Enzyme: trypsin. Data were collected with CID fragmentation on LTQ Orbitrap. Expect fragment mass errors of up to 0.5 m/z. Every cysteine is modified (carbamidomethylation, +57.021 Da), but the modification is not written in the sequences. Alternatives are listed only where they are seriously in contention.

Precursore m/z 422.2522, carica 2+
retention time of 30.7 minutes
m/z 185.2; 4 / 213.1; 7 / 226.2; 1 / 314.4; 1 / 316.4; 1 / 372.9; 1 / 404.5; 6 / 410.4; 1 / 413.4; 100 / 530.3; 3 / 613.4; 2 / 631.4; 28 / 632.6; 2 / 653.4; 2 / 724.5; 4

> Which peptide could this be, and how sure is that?
VLTNPKAT
Est. probability: 99%
Close rivals: none

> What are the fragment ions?
mz,ion
185.2,a2+
213.1,b2+
413.4,parent-H2O++
530.3,y5+
631.4,y6+
632.6,y6+ 13C
653.4,b6+
724.5,b7+

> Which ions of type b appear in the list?
b2, b6 and b7.